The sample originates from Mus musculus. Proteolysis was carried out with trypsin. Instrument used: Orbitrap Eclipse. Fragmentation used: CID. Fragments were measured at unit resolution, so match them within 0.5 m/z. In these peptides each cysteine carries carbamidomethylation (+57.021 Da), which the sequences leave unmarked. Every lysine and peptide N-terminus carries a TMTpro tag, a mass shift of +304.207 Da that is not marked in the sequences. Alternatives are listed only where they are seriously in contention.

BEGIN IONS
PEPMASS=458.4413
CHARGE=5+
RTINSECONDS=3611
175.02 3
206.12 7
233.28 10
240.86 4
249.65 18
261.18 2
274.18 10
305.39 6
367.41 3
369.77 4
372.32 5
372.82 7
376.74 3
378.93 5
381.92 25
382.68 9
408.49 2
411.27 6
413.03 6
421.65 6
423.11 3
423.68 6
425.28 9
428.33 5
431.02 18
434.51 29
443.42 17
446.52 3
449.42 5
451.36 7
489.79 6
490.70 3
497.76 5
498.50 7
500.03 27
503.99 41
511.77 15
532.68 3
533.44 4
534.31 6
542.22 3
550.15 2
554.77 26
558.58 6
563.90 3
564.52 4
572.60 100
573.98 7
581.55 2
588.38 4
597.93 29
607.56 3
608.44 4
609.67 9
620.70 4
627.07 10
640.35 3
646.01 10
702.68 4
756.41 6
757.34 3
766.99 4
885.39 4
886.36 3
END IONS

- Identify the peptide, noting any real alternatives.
    YGDRPIHFIEEESHVR	confident, 99%

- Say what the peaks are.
    175.02 y1
  274.18 y2
  411.27 y3
  249.65 y4++
  756.41 y6
  885.39 y7
  443.42 y7++
  500.03 y8++
  640.35 b3
  503.99 b6++
  572.60 b7++
  646.01 b8++
  431.02 b8+++
  766.99 b10++
  511.77 b10+++
  554.77 b11+++
  597.93 b12+++
  627.07 y5 or b13+++
  757.34 y6 iso1

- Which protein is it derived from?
  Interphotoreceptor matrix proteoglycan 2 (Impg2, Q80XH2), residues 675 to 690.